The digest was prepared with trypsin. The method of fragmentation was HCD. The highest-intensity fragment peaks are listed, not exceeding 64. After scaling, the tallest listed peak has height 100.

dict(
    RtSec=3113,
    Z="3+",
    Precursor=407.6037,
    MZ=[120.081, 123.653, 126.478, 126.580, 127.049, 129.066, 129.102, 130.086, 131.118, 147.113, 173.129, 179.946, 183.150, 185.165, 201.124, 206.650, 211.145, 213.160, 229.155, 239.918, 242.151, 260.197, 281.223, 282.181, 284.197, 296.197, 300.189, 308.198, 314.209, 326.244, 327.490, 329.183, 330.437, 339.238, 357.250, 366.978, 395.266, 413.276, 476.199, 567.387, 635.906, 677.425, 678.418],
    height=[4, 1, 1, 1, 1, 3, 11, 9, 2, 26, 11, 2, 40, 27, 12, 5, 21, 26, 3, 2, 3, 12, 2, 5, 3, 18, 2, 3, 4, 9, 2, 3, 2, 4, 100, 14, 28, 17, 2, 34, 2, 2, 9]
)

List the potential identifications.
LVLSLQPIPLK (prob. 99%)

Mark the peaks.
{"129.102": "y1-H2O", "130.086": "y1-NH3", "147.113": "y1", "173.129": "internal LS-CO", "183.150": "internal PI-CO", "185.165": "a2", "201.124": "internal LS", "211.145": "internal PI", "213.160": "b2", "242.151": "internal LQ", "260.197": "y2", "284.197": "y5++", "296.197": "internal LSL-H2O", "308.198": "internal PIP", "314.209": "internal LSL", "326.244": "b3", "329.183": "internal SLQ", "339.238": "y3-H2O", "357.250": "y3", "395.266": "b4-H2O", "413.276": "b4", "567.387": "y5", "678.418": "y6-NH3"}

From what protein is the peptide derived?
DNA repair protein complementing XP-C cells (XPC, Q01831), residues 315 to 325.